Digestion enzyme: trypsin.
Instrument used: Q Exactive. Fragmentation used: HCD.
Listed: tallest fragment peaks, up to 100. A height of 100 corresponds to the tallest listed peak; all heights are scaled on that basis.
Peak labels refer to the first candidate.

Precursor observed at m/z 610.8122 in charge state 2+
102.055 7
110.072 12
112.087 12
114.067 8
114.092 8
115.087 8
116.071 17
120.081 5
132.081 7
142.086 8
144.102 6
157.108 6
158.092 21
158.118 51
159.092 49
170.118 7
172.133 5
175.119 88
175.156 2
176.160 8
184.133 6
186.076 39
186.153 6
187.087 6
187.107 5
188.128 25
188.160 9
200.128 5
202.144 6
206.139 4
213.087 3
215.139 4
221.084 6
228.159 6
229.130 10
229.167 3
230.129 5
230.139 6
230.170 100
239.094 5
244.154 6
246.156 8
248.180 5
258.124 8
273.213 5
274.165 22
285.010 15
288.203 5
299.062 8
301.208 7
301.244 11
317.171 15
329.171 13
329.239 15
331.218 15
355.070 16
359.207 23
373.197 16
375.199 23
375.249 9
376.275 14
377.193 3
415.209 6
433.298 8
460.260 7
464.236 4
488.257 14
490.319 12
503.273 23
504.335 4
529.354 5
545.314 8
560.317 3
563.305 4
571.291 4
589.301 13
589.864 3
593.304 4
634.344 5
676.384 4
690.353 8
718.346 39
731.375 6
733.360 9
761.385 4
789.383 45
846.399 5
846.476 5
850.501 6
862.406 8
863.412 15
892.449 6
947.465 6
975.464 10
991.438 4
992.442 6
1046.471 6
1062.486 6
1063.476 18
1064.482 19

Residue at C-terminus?
The residue is arginine (R).

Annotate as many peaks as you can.
175.119 is y1; 246.156 is y2; 503.273 is y4; 733.360 is y6; 862.406 is y7; 488.257 is b2; 589.301 is b3; 718.346 is b4; 789.383 is b5; 975.464 is b6; 157.108 is y1-H2O; 158.092 is y1-NH3; 229.130 is y2-NH3; 415.209 is y3-NH3; 571.291 is b3-H2O; 331.218 is a1; 460.260 is a2; 690.353 is a4; 761.385 is a5; 947.465 is a6; 102.055 is imm E; 112.087 is imm R-NH3; 159.092 is imm W; 230.170 is tag ion

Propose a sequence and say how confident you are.
[TMT6plex]-EETEAWAR
Estimated probability: 0.99

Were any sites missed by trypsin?
Missed sites: 0.

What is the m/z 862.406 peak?
m/z 862.406 represents y7, namely the last 7 residues (ETEAWAR), charge 1+.